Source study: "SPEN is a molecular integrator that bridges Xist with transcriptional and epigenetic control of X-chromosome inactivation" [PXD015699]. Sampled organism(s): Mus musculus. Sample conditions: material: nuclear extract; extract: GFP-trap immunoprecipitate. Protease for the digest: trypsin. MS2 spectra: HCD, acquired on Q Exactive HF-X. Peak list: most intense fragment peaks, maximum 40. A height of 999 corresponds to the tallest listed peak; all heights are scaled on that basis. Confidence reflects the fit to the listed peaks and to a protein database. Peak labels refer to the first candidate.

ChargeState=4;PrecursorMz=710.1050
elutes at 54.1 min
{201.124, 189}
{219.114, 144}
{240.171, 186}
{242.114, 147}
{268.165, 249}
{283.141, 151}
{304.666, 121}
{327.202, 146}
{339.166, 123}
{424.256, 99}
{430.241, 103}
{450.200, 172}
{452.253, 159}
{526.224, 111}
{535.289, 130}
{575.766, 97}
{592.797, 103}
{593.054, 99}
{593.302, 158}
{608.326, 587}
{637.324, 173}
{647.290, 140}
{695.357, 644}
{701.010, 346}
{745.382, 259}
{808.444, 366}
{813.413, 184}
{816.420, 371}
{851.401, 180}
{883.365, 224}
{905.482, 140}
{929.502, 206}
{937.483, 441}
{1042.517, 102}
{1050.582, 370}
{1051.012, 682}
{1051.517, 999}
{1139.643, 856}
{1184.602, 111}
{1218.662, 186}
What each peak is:
608.326  y5
304.666  y5²⁺
695.357  y6
808.444  y7
937.483  y8
1218.662  y11
1051.012  y19²⁺
701.010  y19³⁺
1184.602  y22²⁺
816.420  b9-H2O
201.124  IS internal
242.114  SPG internal
268.165  PGI internal
283.141  NPA internal
339.166  PSPG internal
452.253  PSPGI internal
1051.517  y19²⁺+i
Peptide matches:
1. GVEPSPGIPGADHYQNPALEISPHQAR [0.90]
Monoisotopic mass: 2836.3893 Da
Backbone bonds with an ion: 7 of 26
Protein: Lysine-specific demethylase 6B (Kdm6b, Q5NCY0)
Residues: 415-441
Protein's organism: Mus musculus